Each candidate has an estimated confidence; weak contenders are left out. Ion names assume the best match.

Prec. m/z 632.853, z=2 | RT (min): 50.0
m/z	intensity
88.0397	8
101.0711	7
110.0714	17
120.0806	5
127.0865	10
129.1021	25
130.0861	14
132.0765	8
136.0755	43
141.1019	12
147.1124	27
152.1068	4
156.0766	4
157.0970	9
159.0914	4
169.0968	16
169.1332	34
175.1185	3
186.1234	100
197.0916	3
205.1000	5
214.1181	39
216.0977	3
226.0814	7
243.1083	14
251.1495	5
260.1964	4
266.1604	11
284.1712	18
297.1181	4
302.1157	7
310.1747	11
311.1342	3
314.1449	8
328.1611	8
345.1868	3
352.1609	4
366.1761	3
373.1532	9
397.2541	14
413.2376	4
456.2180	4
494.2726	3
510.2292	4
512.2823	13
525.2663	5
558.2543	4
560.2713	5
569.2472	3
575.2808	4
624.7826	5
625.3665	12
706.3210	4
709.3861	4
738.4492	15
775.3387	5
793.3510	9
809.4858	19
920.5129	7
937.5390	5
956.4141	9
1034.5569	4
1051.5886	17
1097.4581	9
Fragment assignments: 186.12 a2 | 214.12 b2 | 147.11 y1 | 129.10 y1-H2O | 809.49 y7 | 284.17 y2 | 110.07 imm. H | 1051.59 y9 | 738.45 y6 | 130.09 y1-NH3 | 397.25 y3 | 243.11 internal NQ | 512.28 y4 | 625.37 y5 | 266.16 y2-H2O | 88.04 imm. D | 328.16 b3 | 314.14 internal NQA | 101.07 imm. Q | 920.51 y8-NH3 | 251.15 internal LH | 937.54 y8 | 456.22 b4 | 1034.56 y9-NH3 | 413.24 internal ALLD | 510.23 b5-NH3 | 494.27 y4-H2O | 311.13 b3-NH3 | 366.18 internal DLH | 197.09 b2-NH3
Possible peptides: {"NVNQALLDLHK": "99%"}
Calculated mass: 1263.6935 Da | Backbone bonds with an ion: 9 of 10 | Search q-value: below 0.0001

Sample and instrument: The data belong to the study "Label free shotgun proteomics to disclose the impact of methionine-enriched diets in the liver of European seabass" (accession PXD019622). The sample under study is from Dicentrarchus labrax. Sample details: material: liver; time: 85 days of feeding. Protein cleavage by trypsin. MS instrument: Q Exactive.